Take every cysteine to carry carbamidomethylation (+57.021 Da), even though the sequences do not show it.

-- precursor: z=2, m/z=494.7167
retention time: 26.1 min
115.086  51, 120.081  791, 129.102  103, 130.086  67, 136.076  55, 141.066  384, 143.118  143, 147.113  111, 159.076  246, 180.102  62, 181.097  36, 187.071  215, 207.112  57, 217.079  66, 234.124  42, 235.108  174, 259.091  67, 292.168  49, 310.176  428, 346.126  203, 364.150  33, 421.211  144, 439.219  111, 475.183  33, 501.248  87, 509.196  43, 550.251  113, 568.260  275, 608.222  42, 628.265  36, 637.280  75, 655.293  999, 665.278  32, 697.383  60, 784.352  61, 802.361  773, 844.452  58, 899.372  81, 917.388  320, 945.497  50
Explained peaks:
mz,ion
120.081,F immonium
129.102,y1-H2O
130.086,y1-NH3
136.076,Y immonium
147.113,y1
159.076,a2
187.071,b2
207.112,internal-FS-CO
235.108,internal-FS
259.091,internal-EE
292.168,y2-H2O
310.176,y2
346.126,internal-SEE
364.150,internal-FSE
421.211,y3-H2O
439.219,y3
550.251,y4-H2O
568.260,y4
637.280,y5-H2O
655.293,y5
784.352,y6-H2O
802.361,y6
899.372,y7-H2O
917.388,y7
Suggested sequence: ADFSEEYK (prob. 0.99)
Modifications: none
Molecular formula: C44H61N9O17
Calculated monoisotopic mass: 987.4185 Da
Bonds covered: 7 of 7
Protein: 2',3'-cyclic-nucleotide 3'-phosphodiesterase (Cnp, P13233)
Species: Rattus norvegicus
Neutral mass: 987.419 Da
Order not fixed by the main ion series: none

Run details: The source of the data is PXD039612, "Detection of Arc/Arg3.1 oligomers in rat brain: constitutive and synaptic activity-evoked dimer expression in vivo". The sample derives from Rattus norvegicus. The enzyme used for digestion was trypsin. Peptides were fragmented with HCD and the spectra were recorded on Orbitrap Exploris 480.